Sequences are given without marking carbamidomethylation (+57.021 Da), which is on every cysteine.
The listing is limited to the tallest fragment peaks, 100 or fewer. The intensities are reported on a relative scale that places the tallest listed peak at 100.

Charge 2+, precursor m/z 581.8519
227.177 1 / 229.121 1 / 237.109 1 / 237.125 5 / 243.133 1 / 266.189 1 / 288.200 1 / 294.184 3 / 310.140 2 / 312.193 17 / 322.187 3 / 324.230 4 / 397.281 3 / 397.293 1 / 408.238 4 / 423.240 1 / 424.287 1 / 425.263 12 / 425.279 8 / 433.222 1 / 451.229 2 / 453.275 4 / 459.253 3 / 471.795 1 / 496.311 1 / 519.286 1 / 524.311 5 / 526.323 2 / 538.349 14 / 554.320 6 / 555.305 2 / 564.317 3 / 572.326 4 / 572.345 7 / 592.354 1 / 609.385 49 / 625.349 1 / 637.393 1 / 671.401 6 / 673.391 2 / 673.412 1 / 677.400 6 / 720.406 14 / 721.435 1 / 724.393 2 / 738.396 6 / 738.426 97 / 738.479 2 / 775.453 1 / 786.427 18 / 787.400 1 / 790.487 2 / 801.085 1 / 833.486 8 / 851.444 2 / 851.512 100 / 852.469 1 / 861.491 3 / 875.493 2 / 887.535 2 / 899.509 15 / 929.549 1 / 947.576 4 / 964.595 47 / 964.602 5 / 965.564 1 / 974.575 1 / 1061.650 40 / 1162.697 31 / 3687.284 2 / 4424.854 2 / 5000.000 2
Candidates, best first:
1) TPLLEAIHLR 99%
Modifications: none
Share of listed intensity explained: 60%
Cleavages seen: 8 of 9
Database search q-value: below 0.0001
Observed mass: 1161.689 Da
Residues whose order the peaks leave open: L9-R10
Ions assigned:
288.200 → y2
425.263 → y3
538.349 → y4
609.385 → y5
851.512 → y7
964.595 → y8
1061.650 → y9
312.193 → b3
425.279 → b4
554.320 → b5
875.493 → b8
408.238 → y3-NH3
592.354 → y5-NH3
947.576 → y8-NH3
294.184 → b3-H2O
397.281 → a4
526.323 → a5
1162.697 → precursor
227.177 → int LL
243.133 → int LE
322.187 → int AIH
324.230 → int PLL
451.229 → int EAIH
453.275 → int PLLE
524.311 → int PLLEA
637.393 → int PLLEAI

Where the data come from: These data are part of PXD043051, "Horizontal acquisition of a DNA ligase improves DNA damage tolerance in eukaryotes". The sample under study is from Adineta vaga. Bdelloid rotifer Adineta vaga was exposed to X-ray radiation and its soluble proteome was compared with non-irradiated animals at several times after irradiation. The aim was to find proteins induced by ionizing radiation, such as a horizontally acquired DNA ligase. The sample: material: whole animal soluble protein extract. Proteolysis was carried out with trypsin. The instrument was timsTOF Pro.